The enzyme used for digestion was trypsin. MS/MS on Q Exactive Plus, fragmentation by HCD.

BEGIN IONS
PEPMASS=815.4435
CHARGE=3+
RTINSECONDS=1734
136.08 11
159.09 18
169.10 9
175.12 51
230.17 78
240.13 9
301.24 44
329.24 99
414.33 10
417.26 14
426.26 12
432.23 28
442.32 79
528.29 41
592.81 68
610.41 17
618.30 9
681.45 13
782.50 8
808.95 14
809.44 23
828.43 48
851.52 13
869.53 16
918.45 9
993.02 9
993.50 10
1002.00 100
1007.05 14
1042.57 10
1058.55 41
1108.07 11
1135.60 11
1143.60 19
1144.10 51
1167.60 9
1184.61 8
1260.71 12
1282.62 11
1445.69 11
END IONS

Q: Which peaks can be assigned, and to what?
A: [(175.12, "y1"), (432.23, "y3"), (618.30, "y5"), (828.43, "y7"), (528.29, "y9(2+)"), (1184.61, "y10"), (592.81, "y10(2+)"), (1002.00, "y18(2+)"), (1058.55, "y19(2+)"), (329.24, "b1"), (442.32, "b2"), (610.41, "b4"), (681.45, "b5"), (782.50, "b6"), (869.53, "b7"), (1260.71, "b10"), (808.95, "b13(2+)"), (1007.05, "b17(2+)"), (1042.57, "b18(2+)"), (1135.60, "b19(2+)"), (1282.62, "y11-17"), (1445.69, "y12-17"), (993.50, "y18-17(2+)"), (851.52, "b7-18"), (301.24, "a1"), (414.33, "a2"), (809.44, "precursor-18(3+)"), (169.10, "int(PA)"), (240.13, "int(PAA)"), (136.08, "immonium Y"), (159.09, "immonium W"), (230.17, "cleaved tag")]

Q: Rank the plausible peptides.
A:
1) (tmt)-VLPAATSIYDEARPIGEAWR (prob. 0.99)